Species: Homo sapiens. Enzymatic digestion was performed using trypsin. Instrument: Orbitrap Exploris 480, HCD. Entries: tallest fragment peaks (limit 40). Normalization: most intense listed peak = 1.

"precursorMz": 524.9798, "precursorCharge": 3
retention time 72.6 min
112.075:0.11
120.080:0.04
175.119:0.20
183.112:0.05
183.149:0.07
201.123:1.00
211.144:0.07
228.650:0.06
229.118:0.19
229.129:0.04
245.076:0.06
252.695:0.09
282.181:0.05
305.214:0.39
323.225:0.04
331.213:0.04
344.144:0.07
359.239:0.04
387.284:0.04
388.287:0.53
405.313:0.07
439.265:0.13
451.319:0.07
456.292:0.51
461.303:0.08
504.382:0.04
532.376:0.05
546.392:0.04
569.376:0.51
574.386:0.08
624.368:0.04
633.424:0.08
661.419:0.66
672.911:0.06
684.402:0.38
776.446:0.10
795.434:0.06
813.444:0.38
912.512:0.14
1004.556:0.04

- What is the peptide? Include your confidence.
  DLK[TMTpro]VEDIPLAR (prob. 0.99)

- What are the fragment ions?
  175.12 is y1, 183.15 is internal-IP-CO, 201.12 is a2, 211.14 is internal-IP, 228.65 is y4²⁺, 229.12 is b2, 229.13 is y2-NH3, 245.08 is internal-ED, 282.18 is internal-PLA, 305.21 is whole tag, 331.21 is b3²⁺, 344.14 is internal-VED, 359.24 is y3, 439.27 is y4-NH3, 456.29 is y4, 504.38 is internal-K[TMTpro]V-CO, 532.38 is internal-K[TMTpro]V, 546.39 is internal-LK[TMTpro], 569.38 is y5, 633.42 is a3, 661.42 is b3, 672.91 is y9²⁺, 684.40 is y6, 776.45 is internal-K[TMTpro]VED, 795.43 is y7-H2O, 813.44 is y7, 912.51 is y8, 1004.56 is b6

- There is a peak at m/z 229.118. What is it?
  The ion b2 accounts for m/z 229.118: the first 2 residues (DL), charge 1+.

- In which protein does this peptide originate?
  Apolipoprotein B-100 (APOB, P04114), residues 2695 to 2705.

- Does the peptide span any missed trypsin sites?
  1, namely after K3.

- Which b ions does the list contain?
  b2, b3 and b6.